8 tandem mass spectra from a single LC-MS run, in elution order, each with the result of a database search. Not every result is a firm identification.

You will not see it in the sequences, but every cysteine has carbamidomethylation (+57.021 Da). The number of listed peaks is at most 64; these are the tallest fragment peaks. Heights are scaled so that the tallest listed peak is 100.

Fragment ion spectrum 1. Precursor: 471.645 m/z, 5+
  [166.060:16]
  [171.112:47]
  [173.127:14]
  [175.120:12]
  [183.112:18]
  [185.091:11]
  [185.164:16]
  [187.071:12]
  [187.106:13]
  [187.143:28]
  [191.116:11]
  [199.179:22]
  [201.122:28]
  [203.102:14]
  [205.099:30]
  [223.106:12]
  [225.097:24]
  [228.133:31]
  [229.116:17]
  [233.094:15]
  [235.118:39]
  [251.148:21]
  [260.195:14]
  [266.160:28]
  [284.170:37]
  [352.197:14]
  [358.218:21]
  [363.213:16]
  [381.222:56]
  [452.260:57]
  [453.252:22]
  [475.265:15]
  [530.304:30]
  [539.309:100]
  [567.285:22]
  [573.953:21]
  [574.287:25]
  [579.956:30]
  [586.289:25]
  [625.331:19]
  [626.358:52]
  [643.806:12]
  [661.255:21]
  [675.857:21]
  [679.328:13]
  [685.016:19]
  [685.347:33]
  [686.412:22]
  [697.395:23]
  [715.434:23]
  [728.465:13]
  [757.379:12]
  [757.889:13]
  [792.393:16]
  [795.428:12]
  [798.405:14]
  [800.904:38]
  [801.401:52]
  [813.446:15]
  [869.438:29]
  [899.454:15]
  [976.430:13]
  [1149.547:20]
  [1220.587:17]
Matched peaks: 284.170 = y2 | 381.222 = y3 | 191.116 = y3^2+ | 452.260 = y4 | 567.285 = y5 | 539.309 = y9^2+ | 625.331 = y11^2+ | 675.857 = y12^2+ | 800.904 = y14^2+ | 869.438 = y15^2+ | 579.956 = y15^3+ | 685.016 = y18^3+ | 171.112 = b2 | 266.160 = y2-H2O | 363.213 = y3-H2O | 530.304 = y9-H2O^2+ | 792.393 = y14-NH3^2+ | 352.197 = internal TIH | 685.347 = y18^3+ isotope | 801.401 = y14^2+ isotope
Peptide: GIMTTIHSYTGDQR[Methyl]VLDAPHK (prob. 0.75)

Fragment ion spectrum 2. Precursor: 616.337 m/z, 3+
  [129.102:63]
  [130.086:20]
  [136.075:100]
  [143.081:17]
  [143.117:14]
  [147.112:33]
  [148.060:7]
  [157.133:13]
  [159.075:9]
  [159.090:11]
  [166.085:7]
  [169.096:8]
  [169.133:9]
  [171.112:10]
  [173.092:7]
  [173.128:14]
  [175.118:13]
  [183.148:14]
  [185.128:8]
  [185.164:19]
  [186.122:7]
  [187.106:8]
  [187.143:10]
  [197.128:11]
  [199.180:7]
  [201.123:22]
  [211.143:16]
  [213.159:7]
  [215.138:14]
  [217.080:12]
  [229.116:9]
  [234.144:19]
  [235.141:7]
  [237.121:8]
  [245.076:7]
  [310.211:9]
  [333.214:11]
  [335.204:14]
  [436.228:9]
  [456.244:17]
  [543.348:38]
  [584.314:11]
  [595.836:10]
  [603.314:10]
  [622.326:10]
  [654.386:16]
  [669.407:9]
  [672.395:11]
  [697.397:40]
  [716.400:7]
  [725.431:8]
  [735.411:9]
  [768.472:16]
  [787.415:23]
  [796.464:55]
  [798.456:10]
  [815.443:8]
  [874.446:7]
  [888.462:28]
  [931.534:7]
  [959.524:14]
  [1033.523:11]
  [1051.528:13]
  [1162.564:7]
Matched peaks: 147.112 = y1 | 234.144 = y2 | 333.214 = y3 | 543.348 = y5 | 672.395 = y6 | 787.415 = y7 | 888.462 = y8 | 1051.528 = y9 | 143.081 = b2 | 584.314 = b6 | 697.397 = b7 | 796.464 = b8 | 959.524 = b9 | 129.102 = y1-H2O | 130.086 = y1-NH3 | 215.138 = y4-NH3^2+ | 1033.523 = y9-H2O | 768.472 = a8 | 931.534 = a9 | 169.096 = internal VS-H2O | 183.148 = internal PL-CO | 185.164 = internal VL-CO | 187.106 = internal VS | 211.143 = internal PL | 213.159 = internal VL | 217.080 = internal TD | 245.076 = internal DE | 310.211 = internal PLV | 136.075 = immonium Y
Peptide: AAD[Methyl]GRVLVYTDEPLVSK (prob. 0.55) or AADGR[Methyl]VLVYTDEPLVSK (prob. 0.35)
Positional isomers that this scan does not fully resolve.

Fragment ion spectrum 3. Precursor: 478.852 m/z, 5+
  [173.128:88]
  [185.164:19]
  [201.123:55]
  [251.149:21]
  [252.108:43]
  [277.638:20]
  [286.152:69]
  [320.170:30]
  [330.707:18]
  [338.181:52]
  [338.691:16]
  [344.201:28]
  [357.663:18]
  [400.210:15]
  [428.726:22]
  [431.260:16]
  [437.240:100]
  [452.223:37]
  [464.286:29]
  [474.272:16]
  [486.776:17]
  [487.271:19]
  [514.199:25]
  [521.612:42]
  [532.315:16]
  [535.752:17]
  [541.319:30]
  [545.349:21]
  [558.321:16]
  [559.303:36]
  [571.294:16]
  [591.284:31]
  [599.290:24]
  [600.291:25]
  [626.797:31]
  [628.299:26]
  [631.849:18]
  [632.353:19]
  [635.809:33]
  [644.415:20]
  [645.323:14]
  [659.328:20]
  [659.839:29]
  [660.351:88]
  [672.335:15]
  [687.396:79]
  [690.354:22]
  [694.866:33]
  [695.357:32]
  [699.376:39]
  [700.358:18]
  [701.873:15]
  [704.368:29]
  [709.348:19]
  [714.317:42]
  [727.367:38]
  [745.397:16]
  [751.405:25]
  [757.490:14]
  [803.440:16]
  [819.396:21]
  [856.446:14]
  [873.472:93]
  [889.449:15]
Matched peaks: 474.272 = y4 | 687.396 = y6 | 344.201 = y6^2+ | 873.472 = y7 | 437.240 = y7^2+ | 486.776 = y8^2+ | 521.612 = y13^3+ | 559.303 = y14^3+ | 201.123 = b2 | 338.181 = b3 | 452.223 = b4 | 599.290 = b5 | 714.317 = b6 | 357.663 = b6^2+ | 635.809 = b11^2+ | 709.348 = b12^2+ | 856.446 = y7-NH3 | 428.726 = y7-NH3^2+ | 320.170 = b3-H2O | 173.128 = a2 | 571.294 = a5 | 251.149 = internal LH | 252.108 = internal HN | 286.152 = internal RE | 400.210 = internal WGR | 514.199 = internal HNFD | 600.291 = b5 isotope
Peptide: SLHNFDIGRETFVWGRPMVK isolated at M+1 (prob. 0.99)
Monoisotopic mass: 2388.2161 Da

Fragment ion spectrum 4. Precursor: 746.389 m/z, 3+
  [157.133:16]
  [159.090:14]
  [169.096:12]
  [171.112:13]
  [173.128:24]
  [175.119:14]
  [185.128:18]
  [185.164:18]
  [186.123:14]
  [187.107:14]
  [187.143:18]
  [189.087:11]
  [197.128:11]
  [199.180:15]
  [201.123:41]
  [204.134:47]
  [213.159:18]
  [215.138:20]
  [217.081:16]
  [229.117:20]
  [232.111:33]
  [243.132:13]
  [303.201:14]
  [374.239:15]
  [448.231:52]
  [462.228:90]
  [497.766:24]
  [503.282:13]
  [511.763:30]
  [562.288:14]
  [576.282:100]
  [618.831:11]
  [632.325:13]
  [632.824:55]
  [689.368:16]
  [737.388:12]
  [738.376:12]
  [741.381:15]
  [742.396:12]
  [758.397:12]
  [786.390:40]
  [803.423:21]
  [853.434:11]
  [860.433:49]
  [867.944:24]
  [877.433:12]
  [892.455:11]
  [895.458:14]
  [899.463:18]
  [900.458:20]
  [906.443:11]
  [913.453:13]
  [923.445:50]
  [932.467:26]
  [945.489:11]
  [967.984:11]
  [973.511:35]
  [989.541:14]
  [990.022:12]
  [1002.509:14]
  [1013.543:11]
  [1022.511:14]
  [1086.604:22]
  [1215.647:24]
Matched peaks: none
Peptide: unassigned

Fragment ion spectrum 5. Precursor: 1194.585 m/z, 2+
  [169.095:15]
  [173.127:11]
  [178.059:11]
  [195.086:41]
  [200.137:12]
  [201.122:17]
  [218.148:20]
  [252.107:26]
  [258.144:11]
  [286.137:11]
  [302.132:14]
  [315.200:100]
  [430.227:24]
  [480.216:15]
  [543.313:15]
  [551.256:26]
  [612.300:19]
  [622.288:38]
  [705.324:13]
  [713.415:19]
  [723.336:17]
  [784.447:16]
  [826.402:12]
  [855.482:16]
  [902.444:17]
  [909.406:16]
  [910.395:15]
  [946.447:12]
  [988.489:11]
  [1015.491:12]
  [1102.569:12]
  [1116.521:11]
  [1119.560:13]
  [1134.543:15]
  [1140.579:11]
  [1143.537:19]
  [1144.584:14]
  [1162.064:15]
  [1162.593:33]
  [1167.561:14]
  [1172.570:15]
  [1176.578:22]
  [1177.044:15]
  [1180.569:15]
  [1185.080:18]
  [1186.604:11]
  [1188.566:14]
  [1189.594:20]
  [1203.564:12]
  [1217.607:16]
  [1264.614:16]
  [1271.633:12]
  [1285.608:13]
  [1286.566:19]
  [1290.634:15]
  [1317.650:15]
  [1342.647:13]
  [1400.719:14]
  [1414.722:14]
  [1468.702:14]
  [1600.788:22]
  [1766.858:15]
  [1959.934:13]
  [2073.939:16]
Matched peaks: 218.148 = y2 | 315.200 = y3 | 430.227 = y4 | 543.313 = y5 | 713.415 = y7 | 784.447 = y8 | 855.482 = y9 | 195.086 = b2 | 252.107 = b3 | 480.216 = b5 | 551.256 = b6 | 622.288 = b7 | 723.336 = b8 | 909.406 = b10 | 1286.566 = b13 | 200.137 = y2-H2O | 201.122 = y2-NH3 | 705.324 = b8-H2O | 1162.064 = precursor-CH4SO^2+ | 1185.080 = precursor-H2O^2+ | 169.095 = internal PA | 286.137 = internal GLD
Peptide: GHGLDAATGEYVDM[Oxidation]VAAGIIDPAK isolated at M+1 (prob. 0.99)
Monoisotopic mass: 2386.1475 Da

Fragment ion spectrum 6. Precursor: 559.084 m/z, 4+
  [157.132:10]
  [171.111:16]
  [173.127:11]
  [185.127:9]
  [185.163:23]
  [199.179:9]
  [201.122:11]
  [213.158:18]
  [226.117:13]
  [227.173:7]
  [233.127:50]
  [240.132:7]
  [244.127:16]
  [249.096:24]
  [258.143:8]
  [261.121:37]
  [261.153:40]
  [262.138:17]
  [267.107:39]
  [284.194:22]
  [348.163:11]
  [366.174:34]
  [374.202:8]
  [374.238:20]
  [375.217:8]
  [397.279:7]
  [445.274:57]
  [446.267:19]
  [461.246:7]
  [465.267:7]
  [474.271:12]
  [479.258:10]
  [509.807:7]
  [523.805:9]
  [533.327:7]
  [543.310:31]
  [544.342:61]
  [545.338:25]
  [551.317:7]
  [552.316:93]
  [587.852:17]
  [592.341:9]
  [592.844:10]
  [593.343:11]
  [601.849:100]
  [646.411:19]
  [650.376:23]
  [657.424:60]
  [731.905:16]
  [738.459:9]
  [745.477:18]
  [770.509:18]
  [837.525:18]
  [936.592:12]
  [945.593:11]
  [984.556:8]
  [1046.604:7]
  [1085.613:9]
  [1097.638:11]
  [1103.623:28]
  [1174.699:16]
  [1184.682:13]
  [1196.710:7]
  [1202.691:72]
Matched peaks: 261.153 = y2 | 374.238 = y3 | 445.274 = y4 | 544.342 = y5 | 657.424 = y6 | 770.509 = y7 | 267.107 = b2 | 366.174 = b3 | 479.258 = b4 | 240.132 = b4^2+ | 592.341 = b5 | 474.271 = b8^2+ | 1046.604 = b9 | 523.805 = b9^2+ | 1103.623 = b10 | 552.316 = b10^2+ | 1202.691 = b11 | 601.849 = b11^2+ | 650.376 = b12^2+ | 731.905 = b13^2+ | 244.127 = y2-NH3 | 249.096 = b2-H2O | 348.163 = b3-H2O | 461.246 = b4-H2O | 465.267 = b8-H2O^2+ | 1085.613 = b10-H2O | 543.310 = b10-H2O^2+ | 1184.682 = b11-H2O | 592.844 = b11-H2O^2+ | 1174.699 = a11 | 157.132 = internal LA-CO | 171.111 = internal VA | 185.127 = internal LA | 185.163 = internal VL-CO | 199.179 = internal LL-CO | 213.158 = internal VL | 227.173 = internal LL | 233.127 = internal PY-CO | 261.121 = internal PY | 284.194 = internal LVA | 374.202 = internal PYI | 397.279 = internal VLLA | 593.343 = b11-H2O^2+ isotope
Peptide: EHVLLARQVGVPYILVALNK isolated at M+1 (prob. 0.90)
Monoisotopic mass: 2231.3154 Da

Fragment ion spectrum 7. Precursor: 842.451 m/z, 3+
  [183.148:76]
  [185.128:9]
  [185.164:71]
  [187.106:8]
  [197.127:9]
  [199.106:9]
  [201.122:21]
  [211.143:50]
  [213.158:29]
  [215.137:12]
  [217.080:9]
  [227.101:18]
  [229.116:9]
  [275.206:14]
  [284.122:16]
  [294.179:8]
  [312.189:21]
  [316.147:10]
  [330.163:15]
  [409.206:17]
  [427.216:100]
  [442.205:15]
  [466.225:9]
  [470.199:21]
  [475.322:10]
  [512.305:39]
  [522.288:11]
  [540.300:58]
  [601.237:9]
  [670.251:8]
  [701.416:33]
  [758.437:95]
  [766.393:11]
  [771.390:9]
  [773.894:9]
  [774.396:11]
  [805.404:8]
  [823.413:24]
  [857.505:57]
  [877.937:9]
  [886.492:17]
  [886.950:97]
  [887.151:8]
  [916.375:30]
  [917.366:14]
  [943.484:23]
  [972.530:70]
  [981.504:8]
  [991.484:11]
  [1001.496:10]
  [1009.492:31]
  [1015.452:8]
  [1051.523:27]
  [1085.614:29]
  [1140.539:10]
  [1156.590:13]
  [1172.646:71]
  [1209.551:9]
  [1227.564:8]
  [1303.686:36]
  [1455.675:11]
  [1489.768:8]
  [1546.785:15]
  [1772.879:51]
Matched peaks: 275.206 = y2 | 475.322 = y4 | 701.416 = y6 | 758.437 = y7 | 857.505 = y8 | 972.530 = y9 | 1085.614 = y10 | 1172.646 = y11 | 1303.686 = y12 | 1489.768 = y13 | 1546.785 = y14 | 773.894 = y14^2+ | 1772.879 = y16 | 886.950 = y16^2+ | 943.484 = y17^2+ | 1051.523 = y19^2+ | 1156.590 = y21^2+ | 771.390 = y21^3+ | 213.158 = b2 | 877.937 = y16-H2O^2+ | 185.164 = a2 | 183.148 = internal PL-CO | 197.127 = internal VP | 199.106 = internal PE-CO | 201.122 = internal SL | 211.143 = internal PL | 215.137 = internal LT | 217.080 = internal TD | 227.101 = internal PE | 229.116 = internal DI | 284.122 = internal PEG | 294.179 = internal PLT-H2O | 312.189 = internal PLT | 316.147 = internal SLD | 330.163 = internal LTD | 427.216 = internal PLTD | 470.199 = internal PEGW | 540.300 = internal PLTDI | 601.237 = internal PEGWM | 774.396 = y14^2+ isotope
Peptide: IVPLTDIPEGWMSLDVGPETVKK isolated at M+1 (prob. 0.99)
Monoisotopic mass: 2523.3295 Da

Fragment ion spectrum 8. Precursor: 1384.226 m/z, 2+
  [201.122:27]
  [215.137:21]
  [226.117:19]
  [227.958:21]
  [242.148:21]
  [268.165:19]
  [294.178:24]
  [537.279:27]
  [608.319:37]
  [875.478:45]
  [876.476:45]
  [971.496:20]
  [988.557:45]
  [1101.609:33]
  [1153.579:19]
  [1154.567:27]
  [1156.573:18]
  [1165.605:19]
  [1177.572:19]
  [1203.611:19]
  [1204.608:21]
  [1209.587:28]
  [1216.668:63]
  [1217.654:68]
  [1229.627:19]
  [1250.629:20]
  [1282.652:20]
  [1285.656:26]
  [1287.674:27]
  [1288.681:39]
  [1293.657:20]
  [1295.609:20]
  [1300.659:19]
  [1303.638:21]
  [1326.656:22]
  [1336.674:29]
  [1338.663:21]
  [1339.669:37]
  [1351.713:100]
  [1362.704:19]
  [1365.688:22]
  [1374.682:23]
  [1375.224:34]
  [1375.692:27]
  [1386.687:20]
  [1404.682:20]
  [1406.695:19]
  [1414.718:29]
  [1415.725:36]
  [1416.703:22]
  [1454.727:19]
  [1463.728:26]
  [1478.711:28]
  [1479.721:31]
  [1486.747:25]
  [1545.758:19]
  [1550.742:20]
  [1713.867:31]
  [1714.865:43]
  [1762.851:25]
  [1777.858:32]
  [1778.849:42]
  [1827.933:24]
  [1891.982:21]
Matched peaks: 294.178 = y2 | 537.279 = y4 | 608.319 = y5 | 875.478 = y8 | 988.557 = y9 | 1216.668 = y11 | 1777.858 = y16 | 242.148 = b3 | 1217.654 = b11 | 1479.721 = b13 | 1550.742 = b14 | 1778.849 = b16 | 1891.982 = b17 | 1713.867 = y16-CH4SO | 1204.608 = y21-H2O^2+ | 1339.669 = y24-NH3^2+ | 1486.747 = b14-CH4SO | 1714.865 = b16-CH4SO | 1827.933 = b17-CH4SO | 1351.713 = precursor-CH4SO^2+ | 1374.682 = precursor-H2O^2+ | 1375.224 = precursor-NH3^2+ | 268.165 = internal LPG | 876.476 = y8 isotope
Peptide: AAVVYRQ[Deamidated]LSIDM[Oxidation]DALDLPGIAGWFK isolated at M+1 (prob. 0.70)

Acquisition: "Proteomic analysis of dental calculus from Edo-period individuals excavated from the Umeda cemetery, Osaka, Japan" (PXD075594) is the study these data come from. Sample conditions: organism: Homo sapiens; material: dental calculus (archaeological). Digestion enzyme: trypsin. MS instrument: Q Exactive Plus | fragmentation: HCD.